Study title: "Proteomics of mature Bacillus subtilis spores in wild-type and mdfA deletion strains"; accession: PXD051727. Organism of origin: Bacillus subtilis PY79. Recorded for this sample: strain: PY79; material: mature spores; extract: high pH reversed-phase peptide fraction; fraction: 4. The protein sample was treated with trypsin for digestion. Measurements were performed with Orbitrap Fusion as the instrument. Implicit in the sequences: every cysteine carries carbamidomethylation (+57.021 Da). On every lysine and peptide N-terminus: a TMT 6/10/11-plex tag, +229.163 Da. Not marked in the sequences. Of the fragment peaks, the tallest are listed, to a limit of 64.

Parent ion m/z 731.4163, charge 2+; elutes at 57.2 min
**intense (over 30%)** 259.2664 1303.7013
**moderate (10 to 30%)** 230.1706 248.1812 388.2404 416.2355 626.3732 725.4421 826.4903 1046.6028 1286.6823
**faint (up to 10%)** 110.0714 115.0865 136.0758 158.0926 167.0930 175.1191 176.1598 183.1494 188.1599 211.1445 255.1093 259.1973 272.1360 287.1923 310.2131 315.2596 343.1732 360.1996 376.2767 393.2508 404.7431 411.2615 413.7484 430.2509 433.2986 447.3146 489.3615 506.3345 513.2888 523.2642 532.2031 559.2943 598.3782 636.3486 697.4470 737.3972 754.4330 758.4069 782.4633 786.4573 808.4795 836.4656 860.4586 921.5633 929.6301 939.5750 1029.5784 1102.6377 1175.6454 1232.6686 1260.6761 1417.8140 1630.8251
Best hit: GEPLVTLYANR - 99%
Modifications: only the fixed ones
Calculated monoisotopic mass: 1460.8190 Da
Explained intensity: 45%
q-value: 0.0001
Source protein: Pyrimidine-nucleoside phosphorylase (pdp, P39142)
Taxon: Bacillus subtilis
Order taken from the database: A9-N10
Marked peaks:
175.1191,y_1
360.1996,y_3
523.2642,y_4
636.3486,y_5
737.3972,y_6
836.4656,y_7
1046.6028,y_9
1175.6454,y_10
287.1923,b_1
416.2355,b_2
513.2888,b_3
626.3732,b_4
725.4421,b_5
826.4903,b_6
939.5750,b_7
1102.6377,b_8
158.0926,y_1-NH3
272.1360,y_2-NH3
343.1732,y_3-NH3
1029.5784,y_9-NH3
808.4795,b_6-H2O
921.5633,b_7-H2O
259.1973,a_1
388.2404,a_2
598.3782,a_4
697.4470,a_5
310.2131,internal-PLV
411.2615,internal-PLVT
136.0758,immonium Y
230.1706,tag ion